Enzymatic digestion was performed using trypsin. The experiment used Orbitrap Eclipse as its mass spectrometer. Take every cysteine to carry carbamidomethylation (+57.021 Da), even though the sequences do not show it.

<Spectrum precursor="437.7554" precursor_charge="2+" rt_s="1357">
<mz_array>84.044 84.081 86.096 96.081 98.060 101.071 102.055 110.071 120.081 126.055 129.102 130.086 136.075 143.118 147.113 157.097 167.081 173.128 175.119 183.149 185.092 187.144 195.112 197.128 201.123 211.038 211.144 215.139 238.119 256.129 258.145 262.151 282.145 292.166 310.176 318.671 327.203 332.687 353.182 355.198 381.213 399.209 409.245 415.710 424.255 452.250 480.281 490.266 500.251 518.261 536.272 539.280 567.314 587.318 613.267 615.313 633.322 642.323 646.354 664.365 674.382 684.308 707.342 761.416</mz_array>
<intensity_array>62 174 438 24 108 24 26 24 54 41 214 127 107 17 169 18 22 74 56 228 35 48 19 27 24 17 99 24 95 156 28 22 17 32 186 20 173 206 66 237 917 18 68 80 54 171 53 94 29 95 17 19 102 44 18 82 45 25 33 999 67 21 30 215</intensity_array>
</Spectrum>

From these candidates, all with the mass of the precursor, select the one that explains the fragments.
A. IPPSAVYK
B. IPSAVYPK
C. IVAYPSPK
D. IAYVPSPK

A, IPPSAVYK.

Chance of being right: 99%
Peaks accounted for: 84.081 imm(K-NH3) | 86.096 imm(L/I) | 129.102 y1-H2O | 130.086 y1-NH3 | 136.075 imm(Y) | 147.113 y1 | 157.097 internal-PS-CO | 167.081 internal-PS-H2O | 183.149 a2 | 185.092 internal-PS | 195.112 internal-PP | 211.144 b2 | 238.119 internal-PSA-H2O | 256.129 internal-PSA | 258.145 internal-SAV | 282.145 internal-PPS | 292.166 y2-H2O | 310.176 y2 | 332.687 y6++ | 353.182 internal-PPSA | 355.198 internal-PSAV | 381.213 y7++ | 409.245 y3 | 452.250 internal-PPSAV | 480.281 y4 | 518.261 internal-PSAVY | 567.314 y5 | 615.313 internal-PPSAVY | 646.354 y6-H2O | 664.365 y6 | 761.416 y7